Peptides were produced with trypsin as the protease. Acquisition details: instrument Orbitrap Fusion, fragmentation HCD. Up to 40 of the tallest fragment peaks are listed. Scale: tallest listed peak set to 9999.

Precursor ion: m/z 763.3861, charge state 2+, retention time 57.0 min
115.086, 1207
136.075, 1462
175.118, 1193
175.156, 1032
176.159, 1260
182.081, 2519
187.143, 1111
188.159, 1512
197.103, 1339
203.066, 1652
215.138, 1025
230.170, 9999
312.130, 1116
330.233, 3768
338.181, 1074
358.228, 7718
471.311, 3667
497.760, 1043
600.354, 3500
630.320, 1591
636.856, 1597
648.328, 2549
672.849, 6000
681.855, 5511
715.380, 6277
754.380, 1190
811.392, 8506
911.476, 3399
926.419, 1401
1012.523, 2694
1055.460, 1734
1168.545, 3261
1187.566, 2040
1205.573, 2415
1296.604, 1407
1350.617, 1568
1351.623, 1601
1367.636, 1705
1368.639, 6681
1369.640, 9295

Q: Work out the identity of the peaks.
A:
136.075	imm Y
182.081	y1
187.143	int TL-CO
203.066	int SD
215.138	int TL
230.170	whole tag
330.233	a1
358.228	b1
471.311	b2
600.354	b3
672.849	b10^2
715.380	b4
811.392	y7
911.476	b6-NH3
926.419	y8
1012.523	b7-NH3
1055.460	y9
1168.545	y10

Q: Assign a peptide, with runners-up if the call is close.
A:
1. [TMT6plex]-QLEDGRTLSDY (0.99)

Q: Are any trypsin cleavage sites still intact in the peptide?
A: Number missed: 1, directly after R6.

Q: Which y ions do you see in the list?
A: y1, y7, y8, y9 and y10.

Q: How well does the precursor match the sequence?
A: Calculated m/z: 763.3884; error: -3.0 ppm.

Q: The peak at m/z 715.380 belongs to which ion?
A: The ion b4 gives the peak at m/z 715.380; it corresponds to the first 4 residues (QLED), charge 1+.